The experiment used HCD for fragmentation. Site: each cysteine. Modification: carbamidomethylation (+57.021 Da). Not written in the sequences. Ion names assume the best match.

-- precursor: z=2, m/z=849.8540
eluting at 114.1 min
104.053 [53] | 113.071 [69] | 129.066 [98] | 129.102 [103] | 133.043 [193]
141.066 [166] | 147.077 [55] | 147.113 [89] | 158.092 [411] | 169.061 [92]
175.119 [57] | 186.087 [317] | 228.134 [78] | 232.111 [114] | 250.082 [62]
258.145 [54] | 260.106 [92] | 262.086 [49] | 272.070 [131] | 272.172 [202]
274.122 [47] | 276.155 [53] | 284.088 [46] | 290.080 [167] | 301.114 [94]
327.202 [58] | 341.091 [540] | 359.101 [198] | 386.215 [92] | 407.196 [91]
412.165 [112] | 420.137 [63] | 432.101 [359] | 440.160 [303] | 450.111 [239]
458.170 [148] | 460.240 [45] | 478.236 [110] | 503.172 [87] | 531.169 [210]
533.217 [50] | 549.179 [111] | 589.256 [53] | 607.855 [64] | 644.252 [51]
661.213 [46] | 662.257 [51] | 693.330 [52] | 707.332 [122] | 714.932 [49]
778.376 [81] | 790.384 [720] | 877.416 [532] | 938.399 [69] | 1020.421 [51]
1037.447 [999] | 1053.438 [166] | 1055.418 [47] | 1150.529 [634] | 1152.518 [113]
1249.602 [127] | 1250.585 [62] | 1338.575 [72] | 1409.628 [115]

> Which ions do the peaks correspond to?
mz,ion
175.119,y1
272.172,y2
386.215,y3
693.330,y6
790.384,y7
877.416,y8
1037.447,y9
1150.529,y10
1249.602,y11
1409.628,y12
290.080,b2
450.111,b3
549.179,b4
662.257,b5
158.092,y1-NH3
1020.421,y9-NH3
272.070,b2-H2O
432.101,b3-H2O
531.169,b4-H2O
644.252,b5-H2O
262.086,a2
232.111,int CV-CO
260.106,int CV
274.122,int IC
420.137,int CCV
533.217,int CCVI
133.043,C(cam) immonium

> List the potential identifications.
  ECCVICSPGSYNPR (0.99)